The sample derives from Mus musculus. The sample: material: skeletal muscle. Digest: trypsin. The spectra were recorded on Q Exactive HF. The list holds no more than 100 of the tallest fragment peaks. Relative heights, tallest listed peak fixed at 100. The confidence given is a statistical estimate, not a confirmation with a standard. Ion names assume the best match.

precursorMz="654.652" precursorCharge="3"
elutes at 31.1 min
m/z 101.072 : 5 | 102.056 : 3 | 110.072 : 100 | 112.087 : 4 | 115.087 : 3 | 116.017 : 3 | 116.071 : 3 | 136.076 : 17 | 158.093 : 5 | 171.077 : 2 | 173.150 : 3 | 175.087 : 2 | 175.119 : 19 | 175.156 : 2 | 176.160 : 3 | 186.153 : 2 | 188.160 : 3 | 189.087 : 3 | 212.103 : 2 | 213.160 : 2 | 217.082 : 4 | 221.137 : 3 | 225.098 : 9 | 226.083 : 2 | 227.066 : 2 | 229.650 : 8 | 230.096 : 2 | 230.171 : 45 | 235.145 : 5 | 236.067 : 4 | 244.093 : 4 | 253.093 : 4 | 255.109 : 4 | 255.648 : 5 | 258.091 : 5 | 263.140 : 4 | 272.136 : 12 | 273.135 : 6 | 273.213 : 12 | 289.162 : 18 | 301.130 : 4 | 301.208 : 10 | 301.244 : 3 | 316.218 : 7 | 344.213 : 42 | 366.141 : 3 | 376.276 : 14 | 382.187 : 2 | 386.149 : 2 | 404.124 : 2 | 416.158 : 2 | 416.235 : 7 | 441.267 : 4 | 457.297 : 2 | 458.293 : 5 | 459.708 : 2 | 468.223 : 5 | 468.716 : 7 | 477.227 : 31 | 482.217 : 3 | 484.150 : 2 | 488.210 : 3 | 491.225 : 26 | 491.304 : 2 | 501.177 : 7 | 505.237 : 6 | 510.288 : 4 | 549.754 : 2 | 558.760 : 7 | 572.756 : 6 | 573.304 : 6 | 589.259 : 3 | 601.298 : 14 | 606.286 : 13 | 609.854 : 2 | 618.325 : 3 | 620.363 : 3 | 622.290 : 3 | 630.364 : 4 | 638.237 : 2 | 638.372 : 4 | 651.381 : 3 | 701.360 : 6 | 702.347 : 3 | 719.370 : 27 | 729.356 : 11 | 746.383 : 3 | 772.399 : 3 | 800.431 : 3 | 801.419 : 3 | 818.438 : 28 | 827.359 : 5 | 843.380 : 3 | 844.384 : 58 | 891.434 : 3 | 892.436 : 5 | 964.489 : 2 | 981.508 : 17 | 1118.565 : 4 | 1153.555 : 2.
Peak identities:
mz,ion
175.119,y1
289.162,y2
505.237,y4
606.286,y5
719.370,y6
818.438,y7
981.508,y8
1118.565,y9
344.213,b1
441.267,b2
601.298,b3
729.356,b4
844.384,b5
491.225,b6^2
572.756,b7^2
622.290,b8^2
158.093,y1-NH3
272.136,y2-NH3
488.210,y4-NH3
589.259,y5-NH3
701.360,y6-H2O
702.347,y6-NH3
800.431,y7-H2O
801.419,y7-NH3
827.359,b5-NH3
482.217,b6-H2O^2
316.218,a1
573.304,a3
171.077,internal-TS-H2O
189.087,internal-TS
213.160,internal-VL
217.082,internal-SE
225.098,internal-DH-CO
230.096,internal-PC[Carbamidomethyl]-CO
235.145,internal-YV-CO
244.093,internal-QD
253.093,internal-DH
258.091,internal-PC[Carbamidomethyl]
263.140,internal-YV
273.135,internal-HY-CO
301.130,internal-HY
386.149,internal-PC[Carbamidomethyl]Q
404.124,internal-C[Carbamidomethyl]QD
416.158,internal-DHY
501.177,internal-PC[Carbamidomethyl]QD
638.237,internal-PC[Carbamidomethyl]QDH
101.072,immonium Q
102.056,immonium E
110.072,immonium H
112.087,immonium R-NH3
136.076,immonium Y
230.171,cleaved tag
Rank 1: [TMT6plex]-NPC[Carbamidomethyl]QDHYVLTSENR
Assignment confidence: firm, 99%
Formula: C79[13C]4H129N24[15N]O28S | Theoretical neutral mass: 1960.9264 Da | Intensity explained: 73% | Backbone bonds with an ion: 12 of 13 | Protein's organism: Mus musculus | Precursor neutral mass: 1960.934 Da